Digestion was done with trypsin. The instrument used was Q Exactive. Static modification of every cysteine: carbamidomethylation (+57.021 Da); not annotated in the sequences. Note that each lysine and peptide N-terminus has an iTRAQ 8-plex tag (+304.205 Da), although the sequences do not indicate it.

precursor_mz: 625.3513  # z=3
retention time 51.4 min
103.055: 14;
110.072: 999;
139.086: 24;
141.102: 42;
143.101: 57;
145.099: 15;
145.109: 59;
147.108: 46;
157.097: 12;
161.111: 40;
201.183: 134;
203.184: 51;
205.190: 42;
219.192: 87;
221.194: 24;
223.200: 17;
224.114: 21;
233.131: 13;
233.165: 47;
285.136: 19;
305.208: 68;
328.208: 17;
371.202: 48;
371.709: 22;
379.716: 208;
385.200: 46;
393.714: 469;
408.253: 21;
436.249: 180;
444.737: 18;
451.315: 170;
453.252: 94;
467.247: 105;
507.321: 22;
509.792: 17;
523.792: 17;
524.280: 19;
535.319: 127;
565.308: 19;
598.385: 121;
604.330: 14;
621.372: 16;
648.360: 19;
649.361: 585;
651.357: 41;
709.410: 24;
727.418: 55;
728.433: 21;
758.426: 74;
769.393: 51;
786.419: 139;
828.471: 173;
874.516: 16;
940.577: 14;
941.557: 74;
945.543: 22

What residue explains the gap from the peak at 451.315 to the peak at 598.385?
Peak-to-peak difference 147.070; matches phenylalanine (F), residue mass 147.068.

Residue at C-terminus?
K, that is, lysine.

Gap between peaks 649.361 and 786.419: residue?
The observed gap, 137.058, agrees with the residue mass of histidine (H), 137.059.

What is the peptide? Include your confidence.
MVNHFITEFK
Estimated probability: 99%

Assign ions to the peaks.
H immonium = 110.072; internal HF = 285.136; b4-NH3++ = 385.200; b4++ = 393.714; a1 = 408.253; b1 = 436.249; y1 = 451.315; b5++ = 467.247; a2 = 507.321; b6++ = 523.792; b2 = 535.319; b7-H2O++ = 565.308; y2 = 598.385; a3 = 621.372; b3 = 649.361; y3-H2O = 709.410; a4 = 758.426; b4-NH3 = 769.393; b4 = 786.419; y4 = 828.471; y5 = 941.557